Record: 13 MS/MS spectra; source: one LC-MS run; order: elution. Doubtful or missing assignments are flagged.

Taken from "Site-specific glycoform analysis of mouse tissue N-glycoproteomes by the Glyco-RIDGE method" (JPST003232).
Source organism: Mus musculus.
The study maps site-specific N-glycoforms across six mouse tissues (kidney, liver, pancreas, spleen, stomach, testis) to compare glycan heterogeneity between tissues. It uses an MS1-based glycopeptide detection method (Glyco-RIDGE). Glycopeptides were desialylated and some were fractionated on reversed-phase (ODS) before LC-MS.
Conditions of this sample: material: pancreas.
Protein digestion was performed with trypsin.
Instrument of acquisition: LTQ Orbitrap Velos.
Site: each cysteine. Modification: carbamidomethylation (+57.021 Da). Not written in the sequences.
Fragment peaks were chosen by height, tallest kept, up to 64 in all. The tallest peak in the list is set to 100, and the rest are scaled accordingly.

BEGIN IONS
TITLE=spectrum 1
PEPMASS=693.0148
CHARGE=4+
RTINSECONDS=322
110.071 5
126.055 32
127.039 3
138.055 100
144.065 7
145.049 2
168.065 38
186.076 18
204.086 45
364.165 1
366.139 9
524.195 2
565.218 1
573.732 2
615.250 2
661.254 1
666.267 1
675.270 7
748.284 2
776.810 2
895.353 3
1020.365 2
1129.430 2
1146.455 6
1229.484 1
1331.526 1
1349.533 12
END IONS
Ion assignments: 110.071: imm H | 138.055: ox HexNAc fragment | 144.065: ox HexNAc fragment | 168.065: ox HexNAc-2H2O | 186.076: ox HexNAc-H2O | 204.086: ox HexNAc | 364.165: y3 | 366.139: ox HexHexNAc | 524.195: y4 | 573.732: Y0²⁺ | 661.254: y5 | 675.270: Y1²⁺ | 748.284: y6 | 776.810: Y2²⁺ | 895.353: y7 | 1146.455: Y0 | 1349.533: Y1
Candidate: HN(HexNAc4Hex5)FSHCCGK, probability 0.90

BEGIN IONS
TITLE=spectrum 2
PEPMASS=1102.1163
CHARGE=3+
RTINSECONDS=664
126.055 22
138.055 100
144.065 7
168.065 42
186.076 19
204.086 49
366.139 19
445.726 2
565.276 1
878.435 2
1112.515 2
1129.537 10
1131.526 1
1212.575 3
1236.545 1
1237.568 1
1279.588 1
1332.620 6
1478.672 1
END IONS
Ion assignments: none made
Candidate: no peptide assigned

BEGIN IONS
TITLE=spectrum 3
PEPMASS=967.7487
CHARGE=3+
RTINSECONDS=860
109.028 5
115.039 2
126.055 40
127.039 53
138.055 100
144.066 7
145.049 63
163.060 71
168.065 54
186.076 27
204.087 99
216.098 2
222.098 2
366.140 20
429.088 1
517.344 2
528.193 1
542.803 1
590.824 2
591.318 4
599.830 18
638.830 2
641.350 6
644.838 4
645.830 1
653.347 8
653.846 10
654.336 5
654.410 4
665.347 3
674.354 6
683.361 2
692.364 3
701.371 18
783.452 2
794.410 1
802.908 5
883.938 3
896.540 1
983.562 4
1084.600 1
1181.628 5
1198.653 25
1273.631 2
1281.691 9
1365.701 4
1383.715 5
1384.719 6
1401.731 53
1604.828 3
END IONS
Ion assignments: 138.055: ox HexNAc fragment | 144.066: ox HexNAc fragment | 168.065: ox HexNAc-2H2O | 186.076: ox HexNAc-H2O | 204.087: ox HexNAc | 216.098: b2 | 366.140: ox HexHexNAc | 517.344: y4 | 528.193: ox Hex2HexNAc | 542.803: y9²⁺ | 599.830: Y0²⁺ | 654.410: y5 | 701.371: Y1²⁺ | 783.452: y6 | 802.908: Y2²⁺ | 883.938: Y3²⁺ | 896.540: y7 | 983.562: y8 | 1084.600: y9 | 1198.653: Y0 | 1401.731: Y1 | 1604.828: Y2
Candidate: N(HexNAc2Hex8)TSLEHTRLK, probability 0.90

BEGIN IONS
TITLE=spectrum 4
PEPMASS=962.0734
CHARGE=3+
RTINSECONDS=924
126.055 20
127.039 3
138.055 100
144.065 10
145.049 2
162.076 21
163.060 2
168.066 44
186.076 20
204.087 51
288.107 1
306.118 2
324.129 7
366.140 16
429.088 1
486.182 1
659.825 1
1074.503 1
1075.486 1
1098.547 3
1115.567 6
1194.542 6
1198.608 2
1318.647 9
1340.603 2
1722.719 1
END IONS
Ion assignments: none made
Candidate: no confident match

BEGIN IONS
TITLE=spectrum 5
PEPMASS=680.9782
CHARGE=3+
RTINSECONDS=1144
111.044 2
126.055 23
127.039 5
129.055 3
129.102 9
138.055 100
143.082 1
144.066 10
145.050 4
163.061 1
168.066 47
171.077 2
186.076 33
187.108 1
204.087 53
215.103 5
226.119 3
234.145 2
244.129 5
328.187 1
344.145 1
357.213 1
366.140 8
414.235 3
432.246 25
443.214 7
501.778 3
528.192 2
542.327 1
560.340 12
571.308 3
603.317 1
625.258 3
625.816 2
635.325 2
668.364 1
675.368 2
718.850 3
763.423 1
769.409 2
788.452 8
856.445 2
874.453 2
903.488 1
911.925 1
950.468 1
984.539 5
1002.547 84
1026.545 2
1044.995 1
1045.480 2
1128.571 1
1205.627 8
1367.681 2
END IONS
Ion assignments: 129.102: y1-H2O | 138.055: ox HexNAc fragment | 144.066: ox HexNAc fragment | 168.066: ox HexNAc-2H2O | 186.076: ox HexNAc-H2O | 204.087: ox HexNAc | 328.187: b3 | 366.140: ox HexHexNAc | 501.778: Y0²⁺ | 528.192: ox Hex2HexNAc | 603.317: Y1²⁺ | 675.368: y6 | 856.445: b8 | 903.488: y8 | 1002.547: Y0 | 1205.627: Y1
Candidate: VIDEANLTK carrying about 1038 Da of N-glycan of unsettled composition, probability 0.90

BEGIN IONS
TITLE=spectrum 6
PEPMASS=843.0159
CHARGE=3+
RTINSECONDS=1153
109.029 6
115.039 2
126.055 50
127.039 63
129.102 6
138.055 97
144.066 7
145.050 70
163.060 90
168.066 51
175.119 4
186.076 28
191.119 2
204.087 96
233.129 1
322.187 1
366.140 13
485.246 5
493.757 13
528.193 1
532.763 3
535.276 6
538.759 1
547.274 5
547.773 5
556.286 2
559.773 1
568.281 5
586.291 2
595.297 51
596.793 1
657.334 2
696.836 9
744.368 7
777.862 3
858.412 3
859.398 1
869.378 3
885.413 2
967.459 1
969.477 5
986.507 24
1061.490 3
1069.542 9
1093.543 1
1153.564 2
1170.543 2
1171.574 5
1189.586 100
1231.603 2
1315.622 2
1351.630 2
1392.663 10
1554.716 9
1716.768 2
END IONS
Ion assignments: 138.055: ox HexNAc fragment | 144.066: ox HexNAc fragment | 168.066: ox HexNAc-2H2O | 175.119: y1 | 186.076: ox HexNAc-H2O | 204.087: ox HexNAc | 322.187: y2 | 366.140: ox HexHexNAc | 485.246: y3 | 493.757: Y0²⁺ | 528.193: ox Hex2HexNAc | 556.286: y4 | 595.297: Y1²⁺ | 657.334: y5 | 696.836: Y2²⁺ | 744.368: y6 | 777.862: Y3²⁺ | 858.412: y7 | 986.507: Y0 | 1189.586: Y1 | 1392.663: Y2 | 1554.716: Y3 | 1716.768: Y4
Candidate: KN(HexNAc2Hex7)STAYFR, probability 0.90

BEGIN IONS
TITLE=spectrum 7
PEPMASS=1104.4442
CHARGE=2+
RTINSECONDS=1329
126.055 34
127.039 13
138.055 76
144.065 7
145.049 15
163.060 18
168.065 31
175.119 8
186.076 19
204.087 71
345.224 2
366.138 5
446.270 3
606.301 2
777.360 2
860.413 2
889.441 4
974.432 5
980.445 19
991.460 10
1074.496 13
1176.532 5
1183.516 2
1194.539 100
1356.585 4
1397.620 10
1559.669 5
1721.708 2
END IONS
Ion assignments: 138.055: ox HexNAc fragment | 144.065: ox HexNAc fragment | 168.065: ox HexNAc-2H2O | 175.119: y1 | 186.076: ox HexNAc-H2O | 204.087: ox HexNAc | 345.224: y3 | 366.138: ox HexHexNAc | 446.270: y4 | 606.301: y5 | 777.360: y7 | 991.460: Y0 | 1194.539: Y1 | 1397.620: Y2 | 1559.669: Y3 | 1721.708: Y4
Candidate: VDGN(HexNAc2Hex5)CTGLR, probability 0.90

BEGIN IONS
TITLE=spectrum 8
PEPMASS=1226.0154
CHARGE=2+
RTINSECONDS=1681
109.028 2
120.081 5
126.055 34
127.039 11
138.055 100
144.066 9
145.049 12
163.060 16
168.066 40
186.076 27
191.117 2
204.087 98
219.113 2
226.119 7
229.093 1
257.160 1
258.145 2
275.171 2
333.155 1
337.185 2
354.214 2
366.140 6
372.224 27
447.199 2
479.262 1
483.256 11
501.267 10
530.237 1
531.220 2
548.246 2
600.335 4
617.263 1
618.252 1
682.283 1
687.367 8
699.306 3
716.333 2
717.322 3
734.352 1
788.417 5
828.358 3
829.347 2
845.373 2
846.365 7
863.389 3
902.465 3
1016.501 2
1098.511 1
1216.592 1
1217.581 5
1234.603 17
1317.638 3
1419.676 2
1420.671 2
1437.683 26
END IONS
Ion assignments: 120.081: imm F | 138.055: ox HexNAc fragment | 144.066: ox HexNAc fragment | 168.066: ox HexNAc-2H2O | 186.076: ox HexNAc-H2O | 191.117: a2 | 204.087: ox HexNAc | 219.113: b2 | 226.119: int. PQ | 229.093: int. NN | 257.160: y2-H2O | 258.145: y2-NH3 | 275.171: y2 | 333.155: b3 | 354.214: y3-H2O | 366.140: ox HexHexNAc | 372.224: y3 | 447.199: b4 | 483.256: y4-H2O | 501.267: y4 | 530.237: b5-H2O | 531.220: b5-NH3 | 548.246: b5 | 600.335: y5 | 617.263: b6-H2O | 618.252: b6-NH3 | 687.367: y6 | 716.333: b7-H2O | 717.322: b7-NH3 | 734.352: b7 | 788.417: y7 | 845.373: b8-H2O | 846.365: b8-NH3 | 863.389: b8 | 902.465: y8 | 1016.501: y9 | 1234.603: Y0 | 1437.683: Y1
Candidate: FANNTSVEPQK + an N-glycan of composition HexNAc2Hex5 (+1216.423 Da) (site open), probability 0.90

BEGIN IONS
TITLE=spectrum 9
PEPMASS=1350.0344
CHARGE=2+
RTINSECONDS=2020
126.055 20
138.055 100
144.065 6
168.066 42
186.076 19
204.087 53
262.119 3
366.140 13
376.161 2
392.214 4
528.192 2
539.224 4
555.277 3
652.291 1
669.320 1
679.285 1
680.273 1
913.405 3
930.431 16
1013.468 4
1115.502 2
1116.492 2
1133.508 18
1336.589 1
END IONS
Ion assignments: 138.055: ox HexNAc fragment | 144.065: ox HexNAc fragment | 168.066: ox HexNAc-2H2O | 186.076: ox HexNAc-H2O | 204.087: ox HexNAc | 262.119: b2 | 366.140: ox HexHexNAc | 376.161: b3 | 392.214: y4 | 528.192: ox Hex2HexNAc | 539.224: b4 | 555.277: y5 | 652.291: y6-NH3 | 669.320: y6 | 679.285: b6-H2O | 680.273: b6-NH3 | 930.431: Y0 | 1133.508: Y1 | 1336.589: Y2
Candidate: NFNYSASK, glycosylated (about 1769 Da of glycan, composition uncertain), probability 0.90

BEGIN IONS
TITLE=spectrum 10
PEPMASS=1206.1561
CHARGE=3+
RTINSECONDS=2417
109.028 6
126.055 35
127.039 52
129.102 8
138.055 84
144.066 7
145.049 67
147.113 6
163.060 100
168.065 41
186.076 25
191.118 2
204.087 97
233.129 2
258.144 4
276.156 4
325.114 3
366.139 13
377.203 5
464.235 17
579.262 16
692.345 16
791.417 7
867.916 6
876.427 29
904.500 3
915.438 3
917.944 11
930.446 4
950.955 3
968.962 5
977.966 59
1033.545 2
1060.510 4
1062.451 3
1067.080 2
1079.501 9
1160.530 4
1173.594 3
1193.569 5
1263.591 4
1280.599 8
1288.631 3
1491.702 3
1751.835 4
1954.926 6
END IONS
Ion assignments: 129.102: y1-H2O | 138.055: ox HexNAc fragment | 144.066: ox HexNAc fragment | 147.113: y1 | 168.065: ox HexNAc-2H2O | 186.076: ox HexNAc-H2O | 204.087: ox HexNAc | 258.144: y2-H2O | 276.156: y2 | 366.139: ox HexHexNAc | 377.203: y3 | 464.235: y4 | 579.262: y5 | 692.345: y6 | 791.417: y7 | 876.427: Y0²⁺ | 904.500: y8 | 977.966: Y1²⁺ | 1033.545: y9 | 1060.510: b9 | 1079.501: Y2²⁺ | 1160.530: Y3²⁺ | 1173.594: b10 | 1193.569: y10 | 1263.591: y11-NH3 | 1280.599: y11 | 1288.631: b11 | 1751.835: Y0 | 1954.926: Y1
Candidate: KTNQSCELVIDSTEK, glycosylated (about 1865 Da of glycan, composition uncertain), probability 0.90

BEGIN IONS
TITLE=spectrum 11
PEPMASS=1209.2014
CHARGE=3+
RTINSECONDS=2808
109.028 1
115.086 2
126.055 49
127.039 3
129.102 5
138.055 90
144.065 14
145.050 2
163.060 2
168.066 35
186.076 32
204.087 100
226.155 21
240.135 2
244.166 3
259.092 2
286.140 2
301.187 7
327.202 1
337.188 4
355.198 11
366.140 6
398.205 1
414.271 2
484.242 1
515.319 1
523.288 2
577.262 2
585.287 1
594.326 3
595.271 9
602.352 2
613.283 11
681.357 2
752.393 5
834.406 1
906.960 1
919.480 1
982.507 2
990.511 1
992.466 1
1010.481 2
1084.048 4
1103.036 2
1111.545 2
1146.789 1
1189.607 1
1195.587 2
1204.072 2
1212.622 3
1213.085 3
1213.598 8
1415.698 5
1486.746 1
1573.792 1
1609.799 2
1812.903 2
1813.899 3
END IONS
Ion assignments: 129.102: y1-H2O | 138.055: ox HexNAc fragment | 144.065: ox HexNAc fragment | 168.066: ox HexNAc-2H2O | 186.076: ox HexNAc-H2O | 204.087: ox HexNAc | 226.155: y2-H2O | 240.135: int. PAA | 244.166: y2 | 259.092: b2 | 301.187: y3 | 337.188: int. EPK-H2O | 355.198: int. EPK | 366.140: ox HexHexNAc | 398.205: int. PAASA | 414.271: y4 | 484.242: b4 | 515.319: y5 | 523.288: int. PKEPA | 585.287: a5 | 594.326: int. PKEPAA | 595.271: b5-H2O | 602.352: y6 | 613.283: b5 | 834.406: b8-H2O | 982.507: y20²⁺ | 992.466: b10-H2O | 1010.481: b10 | 1111.545: Y0²⁺ | 1195.587: y12-NH3 | 1212.622: y12 | 1213.085: Y1²⁺ | 1213.598: Y1²⁺ iso1
Candidate: EEPKEPAASAPEAQANSTLGPK carrying about 1403 Da of N-glycan of unsettled composition, probability 0.90

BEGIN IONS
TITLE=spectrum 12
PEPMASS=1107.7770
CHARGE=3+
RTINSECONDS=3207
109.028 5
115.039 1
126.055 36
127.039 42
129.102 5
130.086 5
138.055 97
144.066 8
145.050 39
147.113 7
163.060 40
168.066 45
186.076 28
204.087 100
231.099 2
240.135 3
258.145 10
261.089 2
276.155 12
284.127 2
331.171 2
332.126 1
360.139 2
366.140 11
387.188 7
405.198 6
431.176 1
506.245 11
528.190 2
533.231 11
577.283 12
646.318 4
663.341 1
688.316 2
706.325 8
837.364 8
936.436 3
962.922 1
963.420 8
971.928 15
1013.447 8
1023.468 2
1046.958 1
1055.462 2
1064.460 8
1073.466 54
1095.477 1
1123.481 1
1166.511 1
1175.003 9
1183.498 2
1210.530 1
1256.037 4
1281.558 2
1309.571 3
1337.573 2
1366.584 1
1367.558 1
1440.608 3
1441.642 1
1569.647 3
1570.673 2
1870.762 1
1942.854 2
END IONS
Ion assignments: 129.102: y1-H2O | 130.086: y1-NH3 | 138.055: ox HexNAc fragment | 144.066: ox HexNAc fragment | 147.113: y1 | 168.066: ox HexNAc-2H2O | 186.076: ox HexNAc-H2O | 204.087: ox HexNAc | 231.099: int. TE | 258.145: y2-H2O | 261.089: int. ME | 276.155: y2 | 331.171: b3 | 332.126: int. MEA | 360.139: int. TEE | 366.140: ox HexHexNAc | 387.188: y3-H2O | 405.198: y3 | 431.176: int. EATE | 506.245: y4 | 528.190: ox Hex2HexNAc | 533.231: b5 | 577.283: y5 | 646.318: b6 | 688.316: y6-H2O | 706.325: y6 | 837.364: y7 | 936.436: y8 | 971.928: Y0²⁺ | 1023.468: y9 | 1073.466: Y1²⁺ | 1175.003: Y2²⁺ | 1183.498: y10 | 1256.037: Y3²⁺ | 1366.584: b12 | 1942.854: Y0
Candidate: SSRSDIN(HexNAc2Hex6)CSVMEATEEK, probability 0.90

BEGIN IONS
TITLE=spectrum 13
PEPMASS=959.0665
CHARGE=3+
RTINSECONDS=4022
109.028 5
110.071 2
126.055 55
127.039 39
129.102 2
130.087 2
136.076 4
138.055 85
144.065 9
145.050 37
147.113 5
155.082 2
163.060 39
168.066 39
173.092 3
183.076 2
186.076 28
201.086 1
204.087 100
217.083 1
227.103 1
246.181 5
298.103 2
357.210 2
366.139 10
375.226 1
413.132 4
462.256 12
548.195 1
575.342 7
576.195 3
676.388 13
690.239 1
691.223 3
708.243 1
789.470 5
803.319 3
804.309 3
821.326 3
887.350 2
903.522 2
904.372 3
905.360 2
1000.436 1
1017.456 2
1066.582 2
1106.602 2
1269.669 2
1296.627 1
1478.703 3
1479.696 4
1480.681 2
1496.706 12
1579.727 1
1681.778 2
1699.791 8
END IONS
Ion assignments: 129.102: y1-H2O | 130.087: y1-NH3 | 136.076: imm Y | 138.055: ox HexNAc fragment | 144.065: ox HexNAc fragment | 147.113: y1 | 168.066: ox HexNAc-2H2O | 173.092: a2 | 183.076: b2-H2O | 186.076: ox HexNAc-H2O | 201.086: b2 | 204.087: ox HexNAc | 217.083: int. SE | 246.181: y2 | 298.103: b3-H2O | 357.210: y3-H2O | 366.139: ox HexHexNAc | 375.226: y3 | 413.132: b4-H2O | 462.256: y4 | 575.342: y5 | 576.195: b5-H2O | 676.388: y6 | 690.239: b6-H2O | 691.223: b6-NH3 | 708.243: b6 | 789.470: y7 | 803.319: b7-H2O | 804.309: b7-NH3 | 821.326: b7 | 903.522: y8 | 904.372: b8-H2O | 905.360: b8-NH3 | 1017.456: b9-H2O | 1066.582: y9 | 1296.627: y11 | 1496.706: Y0 | 1699.791: Y1
Candidate: EADDYN(HexNAc2Hex6)LTISEVK, probability 0.90